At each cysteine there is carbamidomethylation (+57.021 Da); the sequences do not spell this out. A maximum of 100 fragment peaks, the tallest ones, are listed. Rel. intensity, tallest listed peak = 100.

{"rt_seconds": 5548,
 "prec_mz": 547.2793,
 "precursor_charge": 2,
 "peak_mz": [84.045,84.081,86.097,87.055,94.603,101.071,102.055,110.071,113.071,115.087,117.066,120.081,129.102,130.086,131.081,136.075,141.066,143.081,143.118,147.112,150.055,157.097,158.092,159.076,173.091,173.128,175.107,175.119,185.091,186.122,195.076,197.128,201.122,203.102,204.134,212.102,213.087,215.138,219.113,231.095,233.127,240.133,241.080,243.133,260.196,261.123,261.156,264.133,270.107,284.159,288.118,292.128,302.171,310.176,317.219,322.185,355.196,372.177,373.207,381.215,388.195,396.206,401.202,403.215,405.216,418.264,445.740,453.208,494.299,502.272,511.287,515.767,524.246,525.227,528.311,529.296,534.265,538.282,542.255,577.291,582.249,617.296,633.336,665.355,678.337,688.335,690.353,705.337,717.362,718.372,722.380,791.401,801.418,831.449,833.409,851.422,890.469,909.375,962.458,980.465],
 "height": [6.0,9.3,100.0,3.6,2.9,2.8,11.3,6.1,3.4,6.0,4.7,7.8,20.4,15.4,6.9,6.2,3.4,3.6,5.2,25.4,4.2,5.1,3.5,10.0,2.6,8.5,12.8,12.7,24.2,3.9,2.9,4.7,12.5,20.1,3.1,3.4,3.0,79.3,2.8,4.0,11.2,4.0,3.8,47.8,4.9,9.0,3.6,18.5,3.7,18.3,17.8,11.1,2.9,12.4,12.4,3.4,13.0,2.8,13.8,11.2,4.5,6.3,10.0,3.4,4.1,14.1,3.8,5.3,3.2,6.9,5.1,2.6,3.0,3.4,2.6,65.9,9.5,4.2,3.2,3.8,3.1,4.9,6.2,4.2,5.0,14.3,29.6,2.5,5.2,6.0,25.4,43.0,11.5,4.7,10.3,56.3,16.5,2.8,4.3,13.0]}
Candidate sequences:
1. LEEGGNLAYK	70%
2. IEEGGNLAYK	25%
Neutral mass: 1092.544 Da
Peak identities (top candidate): 147.11 y1 +K, 310.18 y2 +Y, 381.22 y3 +A, 494.30 y4 +L, 665.36 y6 +GN, 722.38 y7 +G, 851.42 y8 +E, 980.47 y9 +E, 243.13 b2 +LE, 372.18 b3 +E, 129.10 y1-H2O, 130.09 y1-NH3, 833.41 y8-H2O, 962.46 y9-H2O, 582.25 b6-H2O, 215.14 a2, 84.05 E-H2O immonium, 84.08 K-NH3 immonium, 86.10 L/I immonium, 87.06 N immonium, 102.06 E immonium, 136.08 Y immonium

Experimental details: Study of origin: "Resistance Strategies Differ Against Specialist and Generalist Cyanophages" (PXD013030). Sample details: organism: Synechococcus; treatment: cyanophage infection. For digestion, trypsin was used. Peptides were fragmented with HCD and the spectra were recorded on Q Exactive.